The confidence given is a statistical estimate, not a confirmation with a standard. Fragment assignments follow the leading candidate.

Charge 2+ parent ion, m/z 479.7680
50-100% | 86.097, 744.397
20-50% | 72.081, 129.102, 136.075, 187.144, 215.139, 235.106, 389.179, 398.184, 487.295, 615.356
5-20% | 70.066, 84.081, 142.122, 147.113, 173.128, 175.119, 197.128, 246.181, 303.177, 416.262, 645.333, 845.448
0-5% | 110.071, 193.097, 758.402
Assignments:
175.119,y1 +R
303.177,y2 +Q
416.262,y3 +I
487.295,y4 +A
615.356,y5 +Q
744.397,y6 +E
845.448,y7 +T
215.139,b2 +LT
197.128,b2-H2O
187.144,a2
86.097,imm L/I
First choice: LTEQAIQR (prob. 0.75); or LTEQALQR (prob. 0.25)
The I/L forms fit the peaks equally well.
Measured neutral mass: 957.521 Da

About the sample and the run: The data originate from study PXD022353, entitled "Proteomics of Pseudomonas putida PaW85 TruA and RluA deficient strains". The biological source of the sample is Pseudomonas putida KT2440. The study asks how loss of the tRNA pseudouridine synthases TruA or RluA changes the proteome of Pseudomonas putida, in relation to an elevated mutation frequency. Wild-type, truA deletion and rluA deletion strains were grown in three independent cultures each to mid-log phase and compared by label-free whole-cell proteomics. Experimental condition: strain: PaW85 (KT2440 isogenic); material: whole cells; genotype: wild type; medium: M9 glucose + casamino acids; time: mid-log phase. The protease used was trypsin. Instrument used: LTQ Orbitrap XL.